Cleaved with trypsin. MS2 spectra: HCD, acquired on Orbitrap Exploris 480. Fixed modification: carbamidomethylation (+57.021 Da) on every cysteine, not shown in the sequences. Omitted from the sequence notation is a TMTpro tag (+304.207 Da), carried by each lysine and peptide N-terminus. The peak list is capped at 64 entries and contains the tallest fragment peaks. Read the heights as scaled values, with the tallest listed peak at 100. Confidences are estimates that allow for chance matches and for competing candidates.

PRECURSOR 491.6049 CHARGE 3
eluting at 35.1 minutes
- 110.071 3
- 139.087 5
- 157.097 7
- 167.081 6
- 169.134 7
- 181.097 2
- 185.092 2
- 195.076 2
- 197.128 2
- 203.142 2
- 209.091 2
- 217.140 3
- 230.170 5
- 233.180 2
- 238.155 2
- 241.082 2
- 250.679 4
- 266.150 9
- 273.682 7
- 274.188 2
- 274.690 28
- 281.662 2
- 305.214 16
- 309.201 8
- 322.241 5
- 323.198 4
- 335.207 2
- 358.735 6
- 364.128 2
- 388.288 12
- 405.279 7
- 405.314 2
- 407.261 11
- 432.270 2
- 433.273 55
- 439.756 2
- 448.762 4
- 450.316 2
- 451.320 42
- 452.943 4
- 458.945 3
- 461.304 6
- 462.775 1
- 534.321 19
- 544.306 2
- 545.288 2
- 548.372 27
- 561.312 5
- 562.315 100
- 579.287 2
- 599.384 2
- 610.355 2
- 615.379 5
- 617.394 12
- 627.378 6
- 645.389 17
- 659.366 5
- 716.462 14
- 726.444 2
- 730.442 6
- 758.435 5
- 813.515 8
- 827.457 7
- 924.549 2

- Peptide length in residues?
  7 residues.

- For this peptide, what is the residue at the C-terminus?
  It is lysine (K).

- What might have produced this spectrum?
  QEPVS(+79.97)PK (99%)

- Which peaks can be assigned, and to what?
  169.134 (internal-PV-CO), 197.128 (internal-PV), 274.690 (y2 2+), 305.214 (whole tag), 309.201 (y3-H3PO4 2+), 358.735 (y4-H3PO4 2+), 364.128 (internal-PVS(+79.97)), 405.279 (a1), 407.261 (y5-H3PO4 2+), 433.273 (b1), 451.320 (y1), 458.945 (precursor-H3PO4 3+), 534.321 (a2), 544.306 (b2-H2O), 545.288 (b2-NH3), 548.372 (y2), 562.315 (b2), 617.394 (y3-H3PO4), 659.366 (b3), 716.462 (y4-H3PO4), 730.442 (a4), 758.435 (b4), 813.515 (y5-H3PO4), 827.457 (b5-H3PO4)

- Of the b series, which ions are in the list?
  b1, b2, b3 and b4.

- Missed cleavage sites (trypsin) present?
  No, none.

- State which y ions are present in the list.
  y1 and y2.

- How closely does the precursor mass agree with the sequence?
  Calculation gives m/z 491.6050, hence an error of -0.3 ppm.